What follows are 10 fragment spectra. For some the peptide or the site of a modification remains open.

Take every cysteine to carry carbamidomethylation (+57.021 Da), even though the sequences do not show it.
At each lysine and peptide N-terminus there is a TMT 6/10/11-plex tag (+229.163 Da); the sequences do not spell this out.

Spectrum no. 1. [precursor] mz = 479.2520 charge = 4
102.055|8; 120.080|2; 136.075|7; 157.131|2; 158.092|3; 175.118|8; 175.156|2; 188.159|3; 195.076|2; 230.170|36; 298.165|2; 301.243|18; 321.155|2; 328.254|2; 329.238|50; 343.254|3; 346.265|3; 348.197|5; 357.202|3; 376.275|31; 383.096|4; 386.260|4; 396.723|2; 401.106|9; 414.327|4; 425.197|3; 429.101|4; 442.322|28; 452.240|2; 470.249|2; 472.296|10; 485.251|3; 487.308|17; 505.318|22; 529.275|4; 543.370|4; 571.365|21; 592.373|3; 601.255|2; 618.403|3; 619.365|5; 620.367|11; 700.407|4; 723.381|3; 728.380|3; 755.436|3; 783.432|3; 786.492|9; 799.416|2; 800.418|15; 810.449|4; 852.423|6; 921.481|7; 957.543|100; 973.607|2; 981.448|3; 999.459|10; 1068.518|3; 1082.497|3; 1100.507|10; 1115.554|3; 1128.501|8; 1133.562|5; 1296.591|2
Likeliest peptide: no confident match

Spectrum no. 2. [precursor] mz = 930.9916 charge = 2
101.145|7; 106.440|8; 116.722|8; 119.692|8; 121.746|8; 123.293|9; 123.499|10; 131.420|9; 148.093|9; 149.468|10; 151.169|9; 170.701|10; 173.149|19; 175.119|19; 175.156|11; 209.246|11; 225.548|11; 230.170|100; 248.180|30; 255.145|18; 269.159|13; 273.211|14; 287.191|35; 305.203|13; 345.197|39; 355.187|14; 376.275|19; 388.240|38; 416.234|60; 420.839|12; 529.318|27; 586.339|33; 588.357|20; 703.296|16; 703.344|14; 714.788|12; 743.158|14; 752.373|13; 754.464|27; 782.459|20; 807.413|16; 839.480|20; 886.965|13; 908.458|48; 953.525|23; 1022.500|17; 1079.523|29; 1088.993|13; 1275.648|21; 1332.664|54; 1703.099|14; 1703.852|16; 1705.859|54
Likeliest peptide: GELGPVGNP(+15.99)GP(+15.99)AGPAGPR, doubtful; GELGPVGNP(+15.99)GPAGP(+15.99)AGPR, doubtful
These differ only in where the modification sits.
Fragment matches, assuming the first:
175.119  y1
230.170  cleaved tag
255.145  y2-NH3
287.191  b1
388.240  a2
416.234  b2
529.318  b3
586.339  b4
754.464  a6
782.459  b6
839.480  b7
908.458  y10
953.525  b8
1022.500  y11
1079.523  y12
1275.648  y14
1332.664  y15

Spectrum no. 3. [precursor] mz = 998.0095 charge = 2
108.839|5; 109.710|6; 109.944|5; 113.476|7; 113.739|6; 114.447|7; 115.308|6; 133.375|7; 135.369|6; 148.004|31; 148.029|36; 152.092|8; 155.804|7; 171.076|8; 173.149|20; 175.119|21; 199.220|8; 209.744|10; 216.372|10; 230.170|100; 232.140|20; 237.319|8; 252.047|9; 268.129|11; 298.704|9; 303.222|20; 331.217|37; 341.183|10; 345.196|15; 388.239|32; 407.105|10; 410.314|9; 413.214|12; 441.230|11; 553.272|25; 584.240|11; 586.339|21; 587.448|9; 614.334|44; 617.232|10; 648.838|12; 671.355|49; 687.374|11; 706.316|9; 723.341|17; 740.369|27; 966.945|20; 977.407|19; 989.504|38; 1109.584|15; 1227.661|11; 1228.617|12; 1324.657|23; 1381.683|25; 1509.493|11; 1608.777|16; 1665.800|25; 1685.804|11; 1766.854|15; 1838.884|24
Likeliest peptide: TGPEGPP(+15.99)GLGFP(+15.99)GPP(+15.99)GQR, doubtful
Fragment matches:
175.119  y1
230.170  cleaved tag
268.129  internal GPP(+15.99)
303.222  a1
331.217  b1
341.183  internal P(+15.99)GLG
388.239  b2
553.272  y5-NH3
586.339  a4
614.334  b4
671.355  b5
723.341  y7-NH3
740.369  y7
989.504  precursor-NH3^2
1324.657  y13
1381.683  y14

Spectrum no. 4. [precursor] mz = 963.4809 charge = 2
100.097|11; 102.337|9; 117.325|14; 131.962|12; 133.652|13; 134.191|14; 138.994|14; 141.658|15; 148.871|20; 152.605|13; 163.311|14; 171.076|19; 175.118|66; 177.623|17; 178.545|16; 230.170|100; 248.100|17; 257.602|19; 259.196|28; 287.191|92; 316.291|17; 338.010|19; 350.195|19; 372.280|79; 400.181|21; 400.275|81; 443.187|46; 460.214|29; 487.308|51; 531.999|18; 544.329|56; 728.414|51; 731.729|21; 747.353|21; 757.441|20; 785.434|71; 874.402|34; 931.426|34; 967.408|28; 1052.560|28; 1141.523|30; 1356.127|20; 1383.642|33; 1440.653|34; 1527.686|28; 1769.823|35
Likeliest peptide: GISGPSGPP(+15.99)GPP(+15.99)GFP(+15.99)GDR, leaning
Fragment matches:
171.076  internal P(+15.99)G
175.118  y1
230.170  cleaved tag
259.196  a1
287.191  b1
372.280  a2
400.275  b2
443.187  y4-NH3
460.214  y4
487.308  b3
544.329  b4
728.414  b6
757.441  a7
785.434  b7
874.402  y8
931.426  y9
1052.560  b10
1141.523  y11

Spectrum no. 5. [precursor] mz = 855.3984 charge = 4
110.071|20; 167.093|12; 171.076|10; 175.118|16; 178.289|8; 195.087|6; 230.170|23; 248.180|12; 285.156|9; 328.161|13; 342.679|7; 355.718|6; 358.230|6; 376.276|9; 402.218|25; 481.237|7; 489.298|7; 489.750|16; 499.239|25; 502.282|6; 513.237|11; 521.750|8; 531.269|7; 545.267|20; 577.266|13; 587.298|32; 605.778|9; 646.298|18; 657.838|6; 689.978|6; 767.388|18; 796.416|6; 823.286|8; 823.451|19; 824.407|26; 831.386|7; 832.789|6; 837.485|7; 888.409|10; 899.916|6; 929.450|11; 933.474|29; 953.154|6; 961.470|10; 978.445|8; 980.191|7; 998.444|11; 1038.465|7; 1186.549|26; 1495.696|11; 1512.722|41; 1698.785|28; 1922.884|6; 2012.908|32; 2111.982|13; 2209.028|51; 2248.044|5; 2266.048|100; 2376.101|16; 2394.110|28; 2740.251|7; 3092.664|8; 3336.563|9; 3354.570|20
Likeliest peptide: GDQGPM(+15.99)GHQGPVGQEGEP(+15.99)GRP(+15.99)GSP(+15.99)GLP(+15.99)GMP(+15.99)GR, tentative; GDQGPM(+15.99)GHQGPVGQEGEP(+15.99)GRP(+15.99)GSP(+15.99)GLPGM(+15.99)P(+15.99)GR, doubtful; GDQGP(+15.99)MGHQGPVGQEGEP(+15.99)GRP(+15.99)GSP(+15.99)GLP(+15.99)GMP(+15.99)GR, doubtful
These differ only in where the modification sits.
Fragment matches, assuming the first:
110.071  imm H
167.093  internal GH-CO
171.076  internal P(+15.99)G
175.118  y1
195.087  internal GH
230.170  cleaved tag
285.156  internal VGQ
328.161  y3-NH3
402.218  b2
502.282  a3
513.237  b8^2
577.266  b9^2
587.298  b4
605.778  b10^2
646.298  y6
767.388  b6-CH4SO
824.407  b7-CH4SO
831.386  b6
888.409  b7
929.450  y9
961.470  b8-CH4SO
978.445  y19^2
998.444  y20-NH3^2
1186.549  y12
1495.696  y15-NH3
1512.722  y15
1698.785  y17
2012.908  y20
2111.982  y21
2209.028  y22
2248.044  y23-H2O
2266.048  y23
2376.101  y24-H2O
2394.110  y24

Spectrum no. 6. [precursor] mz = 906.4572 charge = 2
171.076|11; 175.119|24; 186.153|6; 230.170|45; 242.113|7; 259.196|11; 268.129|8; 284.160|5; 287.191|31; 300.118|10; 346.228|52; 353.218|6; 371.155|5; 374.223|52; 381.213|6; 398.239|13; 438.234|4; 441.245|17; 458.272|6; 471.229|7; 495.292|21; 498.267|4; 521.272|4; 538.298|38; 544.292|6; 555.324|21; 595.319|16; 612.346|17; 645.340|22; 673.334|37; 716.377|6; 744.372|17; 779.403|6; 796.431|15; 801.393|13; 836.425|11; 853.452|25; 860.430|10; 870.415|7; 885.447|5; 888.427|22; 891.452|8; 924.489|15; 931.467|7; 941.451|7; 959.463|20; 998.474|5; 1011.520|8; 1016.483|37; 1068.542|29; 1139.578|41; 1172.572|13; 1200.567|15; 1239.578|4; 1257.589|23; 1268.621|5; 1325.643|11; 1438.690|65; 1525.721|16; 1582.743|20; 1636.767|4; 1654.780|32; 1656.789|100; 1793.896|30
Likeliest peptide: GSP(+15.99)GEAGSAGP(+15.99)AGPP(+15.99)GLR, leaning
Fragment matches:
171.076  internal P(+15.99)G
175.119  y1
230.170  cleaved tag
242.113  internal AGP(+15.99)
259.196  a1
268.129  internal GPP(+15.99)
284.160  internal P(+15.99)GL
287.191  b1
300.118  internal P(+15.99)GE
346.228  a2
371.155  internal P(+15.99)GEA
374.223  b2
381.213  internal PP(+15.99)GL
441.245  y4-NH3
458.272  y4
538.298  y5-NH3
544.292  b4
555.324  y5
595.319  y6-NH3
612.346  y6
645.340  a5
673.334  b5
716.377  a6
744.372  b6
779.403  y8-NH3
796.431  y8
801.393  b7
836.425  y9-NH3
853.452  y9
860.430  a8
870.415  b8-H2O
888.427  b8
924.489  y10
931.467  a9
941.451  b9-H2O
959.463  b9
998.474  b10-H2O
1011.520  y11
1016.483  b10
1068.542  y12
1139.578  y13
1172.572  a12
1200.567  b12
1239.578  b13-H2O
1257.589  b13
1268.621  y14
1325.643  y15
1438.690  y16
1525.721  y17

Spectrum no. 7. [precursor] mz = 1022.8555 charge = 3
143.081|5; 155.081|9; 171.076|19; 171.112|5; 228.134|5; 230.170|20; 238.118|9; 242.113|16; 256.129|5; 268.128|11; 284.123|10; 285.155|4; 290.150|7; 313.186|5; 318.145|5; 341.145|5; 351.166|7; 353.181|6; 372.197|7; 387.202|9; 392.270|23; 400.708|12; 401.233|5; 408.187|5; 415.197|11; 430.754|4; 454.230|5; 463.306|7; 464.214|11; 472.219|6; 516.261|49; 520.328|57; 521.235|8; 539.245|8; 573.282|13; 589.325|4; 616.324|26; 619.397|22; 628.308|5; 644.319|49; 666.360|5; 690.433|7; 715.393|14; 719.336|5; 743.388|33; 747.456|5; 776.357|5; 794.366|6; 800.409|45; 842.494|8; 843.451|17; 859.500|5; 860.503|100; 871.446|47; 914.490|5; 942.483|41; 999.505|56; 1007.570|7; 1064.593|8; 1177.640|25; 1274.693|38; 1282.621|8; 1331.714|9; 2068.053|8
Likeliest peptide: unknown

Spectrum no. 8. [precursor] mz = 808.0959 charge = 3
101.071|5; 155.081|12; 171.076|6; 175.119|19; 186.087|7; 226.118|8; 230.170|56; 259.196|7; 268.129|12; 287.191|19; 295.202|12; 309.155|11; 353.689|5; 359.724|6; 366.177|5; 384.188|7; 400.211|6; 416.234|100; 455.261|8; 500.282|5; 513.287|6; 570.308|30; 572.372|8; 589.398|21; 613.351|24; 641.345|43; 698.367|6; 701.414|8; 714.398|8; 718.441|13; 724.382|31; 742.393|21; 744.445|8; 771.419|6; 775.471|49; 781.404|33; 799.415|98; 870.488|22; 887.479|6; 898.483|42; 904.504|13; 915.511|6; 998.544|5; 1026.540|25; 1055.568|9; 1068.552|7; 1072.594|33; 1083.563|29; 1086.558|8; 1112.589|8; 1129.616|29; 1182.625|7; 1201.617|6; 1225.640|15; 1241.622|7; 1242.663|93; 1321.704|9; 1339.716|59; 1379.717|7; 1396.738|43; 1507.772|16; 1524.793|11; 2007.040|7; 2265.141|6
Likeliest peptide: GEPGATGVQGPP(+15.99)GPAGEEGKR, leaning
Fragment matches:
101.071  imm Q
155.081  internal PG
171.076  internal P(+15.99)G
175.119  y1
186.087  internal QG
226.118  internal PGA
230.170  cleaved tag
259.196  a1
268.129  internal GPP(+15.99)
287.191  b1
295.202  y3^2
359.724  y4^2
384.188  internal PGATG
416.234  b2
513.287  b3
570.308  b4
572.372  y3-NH3
589.398  y3
613.351  a5
641.345  b5
701.414  y4-NH3
714.398  a6
718.441  y4
724.382  b6-H2O
742.393  b6
771.419  a7
781.404  b7-H2O
799.415  b7
870.488  a8
887.479  y6-NH3
898.483  b8
904.504  y6
998.544  a9
1026.540  b9
1055.568  y8-NH3
1068.552  y20^2
1072.594  y8
1083.563  b10
1112.589  y9-NH3
1129.616  y9
1225.640  y10-NH3
1242.663  y10
1321.704  y11-H2O
1339.716  y11
1379.717  y12-NH3
1396.738  y12
1507.772  y13-NH3
1524.793  y13
2007.040  y19

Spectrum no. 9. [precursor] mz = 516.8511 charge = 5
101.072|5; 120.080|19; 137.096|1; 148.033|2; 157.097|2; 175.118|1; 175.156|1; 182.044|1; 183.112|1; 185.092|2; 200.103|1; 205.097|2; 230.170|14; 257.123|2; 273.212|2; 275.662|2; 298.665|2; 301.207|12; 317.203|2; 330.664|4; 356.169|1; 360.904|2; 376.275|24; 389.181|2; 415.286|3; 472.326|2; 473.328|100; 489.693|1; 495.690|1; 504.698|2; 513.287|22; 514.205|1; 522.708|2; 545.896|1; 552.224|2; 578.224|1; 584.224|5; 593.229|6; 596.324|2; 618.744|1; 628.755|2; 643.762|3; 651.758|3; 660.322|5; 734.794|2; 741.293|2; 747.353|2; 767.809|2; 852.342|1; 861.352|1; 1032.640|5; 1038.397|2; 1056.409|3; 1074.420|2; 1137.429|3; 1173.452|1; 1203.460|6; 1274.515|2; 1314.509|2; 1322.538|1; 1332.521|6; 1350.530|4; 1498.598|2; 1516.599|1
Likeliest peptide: APDM(+15.99)SSSEEFPSFGAQVAPK plus an aluminium ion in place of three protons (+23.958 Da), site not determined, tentative
Fragment matches:
101.072  imm Q
120.080  imm F
157.097  internal PS-CO
185.092  internal PS
200.103  internal AQ
205.097  internal FG
230.170  cleaved tag
257.123  internal GAQ
273.212  a1
301.207  b1
376.275  y1
389.181  internal PSFG
473.328  y2
513.287  b3
596.324  b4-CH4SO
660.322  b4
747.353  b5
1056.409  b8-H2O
1074.420  b8
1203.460  b9
1322.538  a10
1332.521  b10-H2O
1350.530  b10
1516.599  b12-H2O

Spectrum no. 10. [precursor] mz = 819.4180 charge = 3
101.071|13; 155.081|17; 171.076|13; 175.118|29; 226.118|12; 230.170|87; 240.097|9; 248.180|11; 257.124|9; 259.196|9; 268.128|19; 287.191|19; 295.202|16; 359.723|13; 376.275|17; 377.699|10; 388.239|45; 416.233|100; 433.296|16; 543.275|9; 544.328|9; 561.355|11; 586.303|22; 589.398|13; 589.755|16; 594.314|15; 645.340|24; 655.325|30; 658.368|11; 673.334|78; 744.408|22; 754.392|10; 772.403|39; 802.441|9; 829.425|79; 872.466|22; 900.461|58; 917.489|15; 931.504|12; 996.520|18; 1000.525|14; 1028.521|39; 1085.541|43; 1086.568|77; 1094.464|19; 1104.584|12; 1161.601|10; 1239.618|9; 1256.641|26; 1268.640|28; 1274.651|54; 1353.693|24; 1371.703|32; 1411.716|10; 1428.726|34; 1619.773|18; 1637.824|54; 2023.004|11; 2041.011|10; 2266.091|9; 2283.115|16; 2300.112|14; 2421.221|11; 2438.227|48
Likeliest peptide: GEP(+15.99)GSVGAQGPP(+15.99)GP(+15.99)SGEEGKR, leaning
Fragment matches:
101.071  imm Q
155.081  internal GP
171.076  internal P(+15.99)G
175.118  y1
230.170  cleaved tag
257.124  internal GAQ
259.196  a1
268.128  internal GPP(+15.99)
287.191  b1
295.202  y3^2
359.723  y4^2
388.239  a2
416.233  b2
544.328  internal EGK
586.303  b4
589.398  y3
645.340  a5
655.325  b5-H2O
673.334  b5
744.408  a6
754.392  b6-H2O
772.403  b6
829.425  b7
872.466  a8
900.461  b8
1000.525  a9
1028.521  b9
1085.541  b10
1086.568  y8-H2O
1104.584  y8
1161.601  y9
1256.641  y10-H2O
1274.651  y10
1353.693  y11-H2O
1371.703  y11
1428.726  y12
2023.004  y19-H2O
2041.011  y19

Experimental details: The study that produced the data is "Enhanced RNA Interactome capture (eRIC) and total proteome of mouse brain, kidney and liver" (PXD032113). Organism of origin: Mus musculus. Proteolytic enzyme: trypsin. The peptides were measured on Orbitrap Fusion Lumos.